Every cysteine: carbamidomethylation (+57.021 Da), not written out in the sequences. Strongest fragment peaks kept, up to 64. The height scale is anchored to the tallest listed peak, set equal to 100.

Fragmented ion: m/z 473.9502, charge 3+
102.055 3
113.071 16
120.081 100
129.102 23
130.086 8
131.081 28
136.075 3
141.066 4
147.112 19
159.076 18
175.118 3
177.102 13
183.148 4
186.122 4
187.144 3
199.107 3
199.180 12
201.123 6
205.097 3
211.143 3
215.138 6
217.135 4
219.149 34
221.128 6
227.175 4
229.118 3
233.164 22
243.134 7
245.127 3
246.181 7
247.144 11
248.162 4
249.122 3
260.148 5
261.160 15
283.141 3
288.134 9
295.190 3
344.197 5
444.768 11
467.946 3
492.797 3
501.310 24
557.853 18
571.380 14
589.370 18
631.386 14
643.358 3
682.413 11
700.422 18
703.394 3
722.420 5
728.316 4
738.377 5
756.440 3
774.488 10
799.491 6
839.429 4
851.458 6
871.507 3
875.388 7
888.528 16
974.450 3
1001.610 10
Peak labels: F immonium (120.081), y1-H2O (129.102), y1-NH3 (130.086), a2 (131.081), b2-H2O (141.066), y1 (147.112), b2 (159.076), int(GK) (186.122), int(LL-CO) (199.180), int(PF-CO) (217.135), int(FV-CO) (219.149), int(TF-CO) (221.128), int(LL) (227.175), int(FL-CO) (233.164), int(PF) (245.127), y2 (246.181), int(FV) (247.144), int(TF) (249.122), int(FL) (261.160), b3-H2O (288.134), y5²⁺ (295.190), int(PFV) (344.197), y8²⁺ (444.768), parent-H2O³⁺ (467.946), y9-NH3²⁺ (492.797), y9²⁺ (501.310), y10²⁺ (557.853), y5 (589.370), y11²⁺ (631.386), y7 (774.488), y8-NH3 (871.507), y8 (888.528), y9 (1001.610)
Sequence: GTFLLNGKPFVVK
Match confidence: secure, 99%
Close rivals: none in contention
Elemental formula: C69H110N16O16; Mass error: +0.1 ppm; Matched intensity: 72%; Backbone bonds with an ion: 8 of 12; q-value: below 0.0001; Residues the ladder does not order: G1-T2, G7-K8, P9-V11

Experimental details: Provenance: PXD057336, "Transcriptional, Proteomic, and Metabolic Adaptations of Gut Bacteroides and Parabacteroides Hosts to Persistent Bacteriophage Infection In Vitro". Enzyme: trypsin. Measured on Orbitrap Exploris 480 (HCD).